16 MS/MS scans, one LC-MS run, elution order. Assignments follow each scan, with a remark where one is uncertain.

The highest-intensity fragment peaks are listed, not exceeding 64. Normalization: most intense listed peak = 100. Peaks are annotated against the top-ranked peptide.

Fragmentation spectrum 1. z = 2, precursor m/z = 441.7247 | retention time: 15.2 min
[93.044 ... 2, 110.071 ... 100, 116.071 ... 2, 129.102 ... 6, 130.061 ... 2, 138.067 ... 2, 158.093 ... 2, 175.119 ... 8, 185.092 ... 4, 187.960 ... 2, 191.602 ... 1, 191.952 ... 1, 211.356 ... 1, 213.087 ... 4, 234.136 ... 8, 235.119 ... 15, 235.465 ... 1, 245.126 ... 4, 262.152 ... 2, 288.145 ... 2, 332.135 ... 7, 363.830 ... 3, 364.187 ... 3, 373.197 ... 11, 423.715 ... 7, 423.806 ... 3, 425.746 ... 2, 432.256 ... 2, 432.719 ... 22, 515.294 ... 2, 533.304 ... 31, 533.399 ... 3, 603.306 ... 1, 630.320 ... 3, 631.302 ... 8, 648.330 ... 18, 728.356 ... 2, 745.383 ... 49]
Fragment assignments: [(175.119, "y1"), (262.152, "y2"), (432.256, "y4"), (533.304, "y5"), (648.330, "y6"), (745.383, "y7"), (373.197, "y7²⁺"), (235.119, "b2"), (158.093, "y1-NH3"), (245.126, "y2-NH3"), (515.294, "y5-H2O"), (630.320, "y6-H2O"), (631.302, "y6-NH3"), (728.356, "y7-NH3"), (364.187, "y7-H2O²⁺"), (332.135, "b3-H2O"), (432.719, "p-H2O²⁺"), (185.092, "internal-PD-CO"), (213.087, "internal-PD"), (110.071, "Imm-H")]
Proposed peptide: HPDTGISR
Reliability: near certain
Mods: none; Theoretical neutral mass: 881.4355 Da; Precursor error: -0.8 ppm; Observed mass: 881.435 Da; Stretches of unproven order: G5-I6

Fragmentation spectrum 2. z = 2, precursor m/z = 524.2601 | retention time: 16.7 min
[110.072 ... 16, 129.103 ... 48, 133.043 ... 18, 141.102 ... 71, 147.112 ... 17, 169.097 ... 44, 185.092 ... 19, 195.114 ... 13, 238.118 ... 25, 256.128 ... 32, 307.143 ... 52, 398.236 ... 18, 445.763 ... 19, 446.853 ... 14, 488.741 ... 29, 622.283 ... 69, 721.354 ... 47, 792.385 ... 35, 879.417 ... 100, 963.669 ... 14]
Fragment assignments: [(147.112, "y1"), (307.143, "y2"), (622.283, "y5"), (721.354, "y6"), (792.385, "y7"), (879.417, "y8"), (488.741, "y9²⁺"), (169.097, "b2"), (256.128, "b3"), (129.103, "y1-H2O"), (238.118, "b3-H2O"), (141.102, "a2"), (185.092, "internal-PS"), (133.043, "Imm-C(cam)")]
Proposed peptide: APSAVVSEC[+57.0215]K
Reliability: near certain
Mods: carbamidomethylation on C9; Theoretical neutral mass: 1046.5066 Da; Precursor error: -1.0 ppm; Observed mass: 1046.506 Da; Stretches of unproven order: V6-E8

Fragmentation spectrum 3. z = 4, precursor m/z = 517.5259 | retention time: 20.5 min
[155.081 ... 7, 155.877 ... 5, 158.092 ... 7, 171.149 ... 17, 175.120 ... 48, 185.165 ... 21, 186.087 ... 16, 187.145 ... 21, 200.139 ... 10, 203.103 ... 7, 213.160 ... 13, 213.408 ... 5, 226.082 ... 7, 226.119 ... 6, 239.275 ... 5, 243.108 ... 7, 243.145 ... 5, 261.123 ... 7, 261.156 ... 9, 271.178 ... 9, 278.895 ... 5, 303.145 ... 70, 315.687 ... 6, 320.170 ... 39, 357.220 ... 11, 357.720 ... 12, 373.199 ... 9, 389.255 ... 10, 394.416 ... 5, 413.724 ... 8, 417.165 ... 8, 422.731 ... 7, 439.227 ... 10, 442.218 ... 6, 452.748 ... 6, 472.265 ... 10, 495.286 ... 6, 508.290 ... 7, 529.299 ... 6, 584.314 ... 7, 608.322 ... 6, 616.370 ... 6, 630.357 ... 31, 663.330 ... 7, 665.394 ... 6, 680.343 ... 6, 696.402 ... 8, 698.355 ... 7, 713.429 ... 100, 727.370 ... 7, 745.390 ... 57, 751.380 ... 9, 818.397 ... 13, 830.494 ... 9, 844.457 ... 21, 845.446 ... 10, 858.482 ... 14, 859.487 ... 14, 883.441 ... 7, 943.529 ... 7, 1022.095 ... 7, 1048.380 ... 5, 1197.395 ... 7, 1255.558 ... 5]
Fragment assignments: [(261.156, "y3"), (389.255, "y4"), (630.357, "y7"), (315.687, "y7²⁺"), (745.390, "y8"), (373.199, "y8²⁺"), (844.457, "y9"), (422.731, "y9²⁺"), (943.529, "y10"), (472.265, "y10²⁺"), (203.103, "b2"), (439.227, "b4"), (698.355, "b7"), (883.441, "b9"), (442.218, "b9²⁺"), (243.145, "y3-H2O"), (727.370, "y8-H2O"), (413.724, "y9-H2O²⁺"), (584.314, "y12-NH3²⁺"), (680.343, "b7-H2O"), (751.380, "b8-H2O")]
Proposed peptide: TTVHASTANQLVVDGPSKGGK
Reliability: near certain
Mods: none; Theoretical neutral mass: 2066.0756 Da; Precursor error: -0.5 ppm; Observed mass: 2066.074 Da; Stretches of unproven order: V3-H4, A5-T7, A8-N9, Q10-L11, G15-S17, G19-K21

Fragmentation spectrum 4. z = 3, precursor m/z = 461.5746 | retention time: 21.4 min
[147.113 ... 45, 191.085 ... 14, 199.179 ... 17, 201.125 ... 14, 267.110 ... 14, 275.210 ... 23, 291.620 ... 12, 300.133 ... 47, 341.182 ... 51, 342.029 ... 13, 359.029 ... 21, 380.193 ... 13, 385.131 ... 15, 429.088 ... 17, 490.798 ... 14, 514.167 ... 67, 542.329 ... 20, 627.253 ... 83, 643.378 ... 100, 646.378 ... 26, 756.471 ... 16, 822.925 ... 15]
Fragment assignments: [(147.113, "y1"), (275.210, "y2"), (542.329, "y5"), (643.378, "y6"), (756.471, "y7"), (385.131, "b3"), (514.167, "b4"), (627.253, "b5"), (490.798, "y9-H2O²⁺"), (267.110, "internal-HE"), (380.193, "internal-HEL")]
Proposed peptide: SC[+57.0215]HELITD[-18.0106]GLKK
Reliability: likely
Observed mass: 1381.702 Da

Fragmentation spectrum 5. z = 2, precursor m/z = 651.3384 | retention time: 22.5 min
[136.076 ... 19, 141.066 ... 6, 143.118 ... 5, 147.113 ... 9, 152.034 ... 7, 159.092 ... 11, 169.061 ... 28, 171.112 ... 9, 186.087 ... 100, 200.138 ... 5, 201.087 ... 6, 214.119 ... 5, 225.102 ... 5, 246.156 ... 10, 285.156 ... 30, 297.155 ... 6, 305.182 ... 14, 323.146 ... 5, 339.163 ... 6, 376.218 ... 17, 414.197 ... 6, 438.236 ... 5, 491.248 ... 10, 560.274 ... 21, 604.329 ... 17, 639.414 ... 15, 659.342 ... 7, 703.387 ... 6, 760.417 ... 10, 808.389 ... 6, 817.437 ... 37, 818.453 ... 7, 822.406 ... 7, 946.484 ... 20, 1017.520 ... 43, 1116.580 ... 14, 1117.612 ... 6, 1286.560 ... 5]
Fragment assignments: [(147.113, "y1"), (305.182, "y3"), (376.218, "y4"), (491.248, "y5"), (604.329, "y6"), (760.417, "y8"), (817.437, "y9"), (946.484, "y10"), (1017.520, "y11"), (1116.580, "y12"), (186.087, "b2"), (285.156, "b3"), (200.138, "y2-H2O"), (169.061, "b2-NH3"), (339.163, "b4-NH3"), (143.118, "internal-VA-CO"), (171.112, "internal-VA"), (201.087, "internal-AE"), (214.119, "internal-GGV")]
Proposed peptide: GQVAEGGVLDASAK
Reliability: near certain
Mods: none; Theoretical neutral mass: 1300.6623 Da; Precursor error: -0.0 ppm; Observed mass: 1300.662 Da; Stretches of unproven order: G1-Q2, G7-V8, S12-A13

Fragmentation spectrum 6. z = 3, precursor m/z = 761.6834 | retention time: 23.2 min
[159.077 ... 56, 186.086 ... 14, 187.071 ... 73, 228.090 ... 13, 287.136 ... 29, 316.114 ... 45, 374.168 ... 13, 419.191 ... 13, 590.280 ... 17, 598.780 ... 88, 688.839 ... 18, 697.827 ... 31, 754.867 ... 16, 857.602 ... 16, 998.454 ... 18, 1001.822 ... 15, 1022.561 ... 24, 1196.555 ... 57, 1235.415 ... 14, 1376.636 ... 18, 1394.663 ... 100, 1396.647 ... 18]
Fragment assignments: [(998.454, "y10"), (1196.555, "y12"), (598.780, "y12²⁺"), (1394.663, "y14"), (697.827, "y14²⁺"), (187.071, "b2"), (316.114, "b3"), (1376.636, "y14-H2O"), (159.077, "a2"), (186.086, "internal-GQ"), (287.136, "internal-TGQ"), (374.168, "internal-STGQ")]
Proposed peptide: DAESSTGQIPTPTESSHGISD[-18.0106]GK
Reliability: long shot
Alternative assignments: DAESSTGQIPTPTESS[-18.0106]HGISDGK (long shot); DAESSTGQIPTPTESSHGIS[-18.0106]DGK (long shot); DAESSTGQIPTPTES[-18.0106]SHGISDGK (long shot)
Observed mass: 2282.028 Da

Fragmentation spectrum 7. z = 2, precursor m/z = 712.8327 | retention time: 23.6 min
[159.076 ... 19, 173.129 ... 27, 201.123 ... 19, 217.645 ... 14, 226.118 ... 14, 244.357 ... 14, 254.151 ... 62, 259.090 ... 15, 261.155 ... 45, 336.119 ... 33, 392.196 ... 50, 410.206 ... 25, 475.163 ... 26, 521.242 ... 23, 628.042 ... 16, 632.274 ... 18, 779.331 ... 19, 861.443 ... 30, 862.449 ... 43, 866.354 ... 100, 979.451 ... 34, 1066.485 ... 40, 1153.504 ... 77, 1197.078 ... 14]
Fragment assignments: [(261.155, "y2"), (392.196, "y3"), (521.242, "y4"), (779.331, "y6"), (866.354, "y7"), (979.451, "y8"), (1066.485, "y9"), (1153.504, "y10"), (159.076, "b2"), (632.274, "y5-H2O"), (254.151, "b3-H2O"), (173.129, "internal-IS-CO"), (201.123, "internal-IS"), (259.090, "internal-EE")]
Proposed peptide: GTISSISEEEMNK
Reliability: near certain
Mods: none; Theoretical neutral mass: 1423.6501 Da; Precursor error: +0.5 ppm; Observed mass: 1423.651 Da; Stretches of unproven order: G1-T2, N12-K13

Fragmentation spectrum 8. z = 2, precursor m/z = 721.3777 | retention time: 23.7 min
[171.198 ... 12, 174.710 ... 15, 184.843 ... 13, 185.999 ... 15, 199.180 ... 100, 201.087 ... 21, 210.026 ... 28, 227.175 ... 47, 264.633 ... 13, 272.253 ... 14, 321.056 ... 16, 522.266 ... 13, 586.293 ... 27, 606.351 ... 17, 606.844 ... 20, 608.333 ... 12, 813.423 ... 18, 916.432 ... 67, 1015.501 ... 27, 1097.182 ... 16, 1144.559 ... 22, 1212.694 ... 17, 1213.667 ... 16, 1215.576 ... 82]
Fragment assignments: [(586.293, "y5"), (813.423, "y7"), (916.432, "y8"), (1015.501, "y9"), (1144.559, "y10"), (1215.576, "y11"), (227.175, "b2"), (199.180, "a2"), (201.087, "internal-AE")]
Proposed peptide: LIAEVCVQSHSQK
Reliability: near certain
Mods: none; Theoretical neutral mass: 1440.7395 Da; Precursor error: +0.9 ppm; Observed mass: 1440.741 Da; Stretches of unproven order: V7-Q8, S9-K13

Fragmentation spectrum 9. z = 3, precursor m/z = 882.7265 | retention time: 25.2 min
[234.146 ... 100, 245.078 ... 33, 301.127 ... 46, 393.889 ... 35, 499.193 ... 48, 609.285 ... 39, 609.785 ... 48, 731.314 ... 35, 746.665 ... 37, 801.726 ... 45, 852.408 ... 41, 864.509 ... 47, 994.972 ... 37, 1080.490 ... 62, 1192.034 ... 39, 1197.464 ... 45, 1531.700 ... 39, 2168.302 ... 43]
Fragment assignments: [(234.146, "y2"), (852.408, "y7"), (1080.490, "y9"), (609.285, "y10²⁺"), (1531.700, "y13"), (245.078, "b2"), (1192.034, "y20-H2O²⁺"), (301.127, "internal-YH"), (609.785, "y10²⁺+i")]
Proposed peptide: EDYHNNNNINSIHNNDLFNESK at M+1
Reliability: very likely
Mods: none; Theoretical neutral mass: 2644.1538 Da; Observed mass: 2645.158 Da (M+1 peak); Stretches of unproven order: E1-D2, Y3-I9, N10-I12, D16-E20, S21-K22

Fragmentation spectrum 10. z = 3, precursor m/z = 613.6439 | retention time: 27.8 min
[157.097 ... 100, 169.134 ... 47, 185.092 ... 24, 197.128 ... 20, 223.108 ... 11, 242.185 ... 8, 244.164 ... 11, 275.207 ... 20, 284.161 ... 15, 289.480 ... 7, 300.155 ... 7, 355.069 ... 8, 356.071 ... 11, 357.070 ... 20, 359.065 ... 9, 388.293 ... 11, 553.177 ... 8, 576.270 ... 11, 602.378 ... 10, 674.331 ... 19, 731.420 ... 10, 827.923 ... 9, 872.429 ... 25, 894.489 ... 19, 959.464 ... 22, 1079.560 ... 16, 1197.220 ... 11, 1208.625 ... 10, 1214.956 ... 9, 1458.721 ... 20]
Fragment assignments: [(275.207, "y2"), (388.293, "y3"), (602.378, "y5"), (731.420, "y6"), (894.489, "y7"), (1079.560, "y9"), (1208.625, "y10"), (1458.721, "y12"), (827.923, "y14²⁺"), (185.092, "b2"), (157.097, "a2"), (169.134, "internal-PV-CO"), (197.128, "internal-PV"), (242.185, "internal-IK"), (284.161, "internal-PVS"), (576.270, "internal-PVSYE")]
Proposed peptide: SPPVSYEANYEDVIKK
Reliability: near certain
Mods: none; Theoretical neutral mass: 1837.9098 Da; Precursor error: +0.0 ppm; Observed mass: 1837.910 Da; Stretches of unproven order: S1-P2, P3-V4, S5-Y6, A8-N9, D12-V13

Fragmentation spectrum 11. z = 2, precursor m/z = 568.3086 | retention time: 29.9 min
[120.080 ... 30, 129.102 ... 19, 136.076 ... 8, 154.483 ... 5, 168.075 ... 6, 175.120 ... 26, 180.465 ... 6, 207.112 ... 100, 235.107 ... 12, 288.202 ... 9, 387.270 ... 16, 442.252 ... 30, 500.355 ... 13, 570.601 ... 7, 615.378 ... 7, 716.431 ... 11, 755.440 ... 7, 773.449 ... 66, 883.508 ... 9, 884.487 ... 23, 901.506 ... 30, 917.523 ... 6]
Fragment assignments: [(175.120, "y1"), (288.202, "y2"), (387.270, "y3"), (500.355, "y4"), (615.378, "y5"), (716.431, "y6"), (773.449, "y7"), (901.506, "y8"), (235.107, "b2"), (755.440, "y7-H2O"), (884.487, "y8-NH3"), (442.252, "y8-H2O²⁺"), (207.112, "a2"), (120.080, "Imm-F")]
Proposed peptide: SFQGTDIVIR
Reliability: near certain
Mods: none; Theoretical neutral mass: 1134.6033 Da; Precursor error: -0.6 ppm; Observed mass: 1134.603 Da; Stretches of unproven order: S1-F2

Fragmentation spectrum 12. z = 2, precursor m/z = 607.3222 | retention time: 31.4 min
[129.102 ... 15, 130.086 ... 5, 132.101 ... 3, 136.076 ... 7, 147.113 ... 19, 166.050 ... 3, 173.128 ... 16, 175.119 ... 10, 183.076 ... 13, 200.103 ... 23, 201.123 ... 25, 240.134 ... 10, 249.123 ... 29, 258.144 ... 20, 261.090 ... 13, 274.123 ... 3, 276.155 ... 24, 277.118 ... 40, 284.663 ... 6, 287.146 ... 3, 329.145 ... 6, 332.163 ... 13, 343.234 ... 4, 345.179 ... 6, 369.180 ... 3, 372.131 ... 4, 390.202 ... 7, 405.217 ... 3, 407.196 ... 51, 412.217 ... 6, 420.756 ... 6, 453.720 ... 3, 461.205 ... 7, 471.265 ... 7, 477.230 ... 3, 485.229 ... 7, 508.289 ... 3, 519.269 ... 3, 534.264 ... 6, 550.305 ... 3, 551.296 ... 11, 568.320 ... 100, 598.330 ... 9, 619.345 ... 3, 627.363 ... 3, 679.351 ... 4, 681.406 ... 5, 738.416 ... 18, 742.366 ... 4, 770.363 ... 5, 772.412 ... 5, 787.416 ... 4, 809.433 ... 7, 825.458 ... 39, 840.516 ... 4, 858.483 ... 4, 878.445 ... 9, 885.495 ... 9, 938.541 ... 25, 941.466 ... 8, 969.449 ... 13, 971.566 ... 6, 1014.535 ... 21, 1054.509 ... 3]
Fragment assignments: [(132.101, "y1"), (405.217, "y3"), (519.269, "y4"), (772.412, "y6"), (885.495, "y7"), (1014.535, "y8"), (200.103, "b2"), (329.145, "b3"), (598.330, "b5"), (809.433, "b7"), (969.449, "b8"), (485.229, "b8²⁺"), (183.076, "b2-NH3"), (941.466, "a8")]
Proposed peptide: AQELRPNC[+57.0215]LL
Reliability: near certain
Mods: carbamidomethylation on C8; Theoretical neutral mass: 1212.6285 Da; Precursor error: +1.1 ppm; Observed mass: 1212.630 Da; Stretches of unproven order: A1-Q2

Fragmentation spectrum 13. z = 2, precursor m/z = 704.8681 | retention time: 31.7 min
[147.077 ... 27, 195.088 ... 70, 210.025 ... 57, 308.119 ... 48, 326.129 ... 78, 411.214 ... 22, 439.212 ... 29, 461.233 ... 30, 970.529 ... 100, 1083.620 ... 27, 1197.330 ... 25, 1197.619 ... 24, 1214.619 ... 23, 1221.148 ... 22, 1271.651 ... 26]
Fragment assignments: [(461.233, "y4"), (970.529, "y9"), (1083.620, "y10"), (1271.651, "y12"), (195.088, "b2"), (326.129, "b3"), (439.212, "b4"), (1197.619, "y11-NH3"), (308.119, "b3-H2O"), (411.214, "a4")]
Proposed peptide: HGMLPGLLEGQEK
Reliability: very likely
Mods: none; Theoretical neutral mass: 1407.7180 Da; Precursor error: +2.6 ppm; Observed mass: 1407.722 Da; Stretches of unproven order: P5-E9, G10-K13

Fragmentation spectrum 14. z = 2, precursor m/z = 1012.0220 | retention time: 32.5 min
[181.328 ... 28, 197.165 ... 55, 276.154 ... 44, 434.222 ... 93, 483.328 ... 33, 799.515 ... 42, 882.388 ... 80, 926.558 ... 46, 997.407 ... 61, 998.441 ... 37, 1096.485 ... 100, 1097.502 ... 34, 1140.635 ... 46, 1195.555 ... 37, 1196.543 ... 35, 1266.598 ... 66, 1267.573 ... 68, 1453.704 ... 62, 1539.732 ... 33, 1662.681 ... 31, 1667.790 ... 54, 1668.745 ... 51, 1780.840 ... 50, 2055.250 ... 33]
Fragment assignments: [(276.154, "y2"), (434.222, "y4"), (882.388, "y8"), (997.407, "y9"), (1096.485, "y10"), (1195.555, "y11"), (1266.598, "y12"), (1539.732, "y15"), (1667.790, "y17"), (1780.840, "y18"), (483.328, "b5"), (926.558, "b10")]
Proposed peptide: KIIGASSVAVVDFGEDSAEK at M+1
Reliability: near certain
Mods: none; Theoretical neutral mass: 2021.0317 Da; Observed mass: 2022.029 Da (M+1 peak); Stretches of unproven order: K1-I2, G4-A5, S6-V8, F13-D16, S17-A18, E19-K20

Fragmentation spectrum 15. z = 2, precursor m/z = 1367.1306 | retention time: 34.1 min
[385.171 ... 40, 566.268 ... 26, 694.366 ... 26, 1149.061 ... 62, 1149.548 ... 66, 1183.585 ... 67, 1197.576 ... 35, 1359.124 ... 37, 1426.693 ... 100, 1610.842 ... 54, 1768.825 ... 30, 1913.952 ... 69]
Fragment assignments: [(566.268, "y4"), (694.366, "y5"), (1183.585, "y9"), (1426.693, "y11"), (1149.061, "y21²⁺"), (385.171, "internal-PATD")]
Proposed peptide: YDSAPATDGSGTALGWTVAW[+31.9898]KNNYR
Reliability: long shot
Observed mass: 2732.247 Da

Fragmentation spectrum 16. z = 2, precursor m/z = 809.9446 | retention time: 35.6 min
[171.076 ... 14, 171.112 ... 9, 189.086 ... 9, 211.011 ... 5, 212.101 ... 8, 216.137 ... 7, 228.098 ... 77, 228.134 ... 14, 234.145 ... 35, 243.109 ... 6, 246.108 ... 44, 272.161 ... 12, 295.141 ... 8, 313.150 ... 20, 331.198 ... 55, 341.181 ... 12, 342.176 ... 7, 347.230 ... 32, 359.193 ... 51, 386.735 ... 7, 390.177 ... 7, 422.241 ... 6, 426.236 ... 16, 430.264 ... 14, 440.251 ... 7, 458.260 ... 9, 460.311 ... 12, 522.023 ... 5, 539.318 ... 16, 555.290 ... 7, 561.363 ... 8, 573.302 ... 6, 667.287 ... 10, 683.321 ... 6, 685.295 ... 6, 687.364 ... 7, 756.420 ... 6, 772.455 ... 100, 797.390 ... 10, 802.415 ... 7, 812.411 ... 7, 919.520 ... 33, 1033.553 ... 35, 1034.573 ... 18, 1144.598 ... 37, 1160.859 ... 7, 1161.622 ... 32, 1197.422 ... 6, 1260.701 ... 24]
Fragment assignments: [(234.145, "y2"), (347.230, "y3"), (460.311, "y4"), (561.363, "y5"), (772.455, "y7"), (386.735, "y7²⁺"), (919.520, "y8"), (1033.553, "y9"), (1161.622, "y10"), (1260.701, "y11"), (189.086, "b2"), (246.108, "b3"), (359.193, "b4"), (458.260, "b5"), (216.137, "y2-H2O"), (1144.598, "y10-NH3"), (171.076, "b2-H2O"), (228.098, "b3-H2O"), (341.181, "b4-H2O"), (440.251, "b5-H2O"), (331.198, "a4"), (430.264, "a5"), (171.112, "internal-GL"), (212.101, "internal-PN"), (228.134, "internal-VQ"), (243.109, "internal-QN"), (272.161, "internal-TGL"), (295.141, "internal-PNT-H2O"), (313.150, "internal-PNT"), (342.176, "internal-VQN"), (390.177, "internal-QNF"), (426.236, "internal-PNTI"), (539.318, "internal-PNTII")]
Proposed peptide: STGLVQNFPNTIISK
Reliability: near certain
Mods: none; Theoretical neutral mass: 1617.8726 Da; Precursor error: +1.3 ppm; Observed mass: 1617.875 Da; Stretches of unproven order: S1-T2, P9-N10, S14-K15

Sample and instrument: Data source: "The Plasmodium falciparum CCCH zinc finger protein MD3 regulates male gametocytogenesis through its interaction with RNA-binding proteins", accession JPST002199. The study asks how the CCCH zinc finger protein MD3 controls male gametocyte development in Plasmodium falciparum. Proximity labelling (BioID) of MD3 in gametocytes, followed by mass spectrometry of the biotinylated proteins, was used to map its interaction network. BioID proximity labelling in gametocytes, streptavidin enrichment of biotinylated proteins, then LC-MS/MS proteomics. Proteins were digested with trypsin. Precursors were fragmented using HCD.